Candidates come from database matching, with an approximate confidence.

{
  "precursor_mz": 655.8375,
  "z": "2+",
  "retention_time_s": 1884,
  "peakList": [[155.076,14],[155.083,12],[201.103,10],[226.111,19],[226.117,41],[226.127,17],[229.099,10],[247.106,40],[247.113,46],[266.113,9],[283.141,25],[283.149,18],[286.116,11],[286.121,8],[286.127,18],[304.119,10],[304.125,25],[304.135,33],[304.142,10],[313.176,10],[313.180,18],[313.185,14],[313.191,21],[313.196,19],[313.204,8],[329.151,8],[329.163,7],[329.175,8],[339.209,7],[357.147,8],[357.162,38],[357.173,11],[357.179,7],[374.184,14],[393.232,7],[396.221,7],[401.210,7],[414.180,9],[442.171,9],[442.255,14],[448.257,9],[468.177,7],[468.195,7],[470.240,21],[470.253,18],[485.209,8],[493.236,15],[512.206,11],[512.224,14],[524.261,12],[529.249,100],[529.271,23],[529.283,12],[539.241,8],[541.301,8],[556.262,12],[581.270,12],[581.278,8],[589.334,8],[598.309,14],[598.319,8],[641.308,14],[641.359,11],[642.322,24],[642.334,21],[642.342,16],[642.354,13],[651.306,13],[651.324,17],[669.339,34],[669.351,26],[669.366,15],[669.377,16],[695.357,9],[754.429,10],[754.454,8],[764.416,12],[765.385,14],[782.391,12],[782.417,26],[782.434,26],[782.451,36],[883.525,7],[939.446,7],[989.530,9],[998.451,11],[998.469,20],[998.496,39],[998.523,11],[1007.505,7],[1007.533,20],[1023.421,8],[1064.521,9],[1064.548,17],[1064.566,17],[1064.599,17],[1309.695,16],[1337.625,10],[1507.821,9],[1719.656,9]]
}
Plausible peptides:
- QALPMGALPQGPM	high, 99%
Formula: C57H95N15O16S2 | Monoisotopic mass: 1309.6523 Da | Precursor error: +6.2 ppm | Cleavages seen: 7 of 12 | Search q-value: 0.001 | Organism: Homo sapiens | Measured neutral mass: 1309.660 Da
Identified fragments:
ion	m/z
y5	529.249
y2	247.113
internal PMGA	357.162
b7	669.339
y3	304.135
b8	782.417
internal PQG	283.141
y6	642.322
internal PMGAL	470.240
b10	1007.533
y10	998.469
b7-H2O	651.324
b11	1064.548
y5-NH3	512.224
b3	313.185
b6	598.309
b8-NH3	765.385
b8-H2O	764.416
b5-NH3	524.261
y2-H2O	229.099
a8	754.429
y4-H2O	414.180
b10-H2O	989.530
b6-NH3	581.278
y3-H2O	286.121
b5	541.301
internal LPQG	396.221

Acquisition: This one is from Homo sapiens. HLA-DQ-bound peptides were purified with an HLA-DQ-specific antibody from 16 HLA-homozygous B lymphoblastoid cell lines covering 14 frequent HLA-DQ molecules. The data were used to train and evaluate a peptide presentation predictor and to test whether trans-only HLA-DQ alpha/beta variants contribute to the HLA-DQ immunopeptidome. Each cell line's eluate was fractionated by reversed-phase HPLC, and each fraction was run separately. Experimental condition: run type: fraction series; strain: IHW09075; material: HLA-homozygous B lymphoblastoid cells; medium: RPMI with 15% fetal bovine serum and sodium pyruvate; extract: HLA-DQ-bound peptides (SPVL3 antibody affinity eluate); fraction: RP-HPLC fraction 23. The peptides under study were measured in the absence of a protease digestion step. Analysis was carried out on TripleTOF 5600.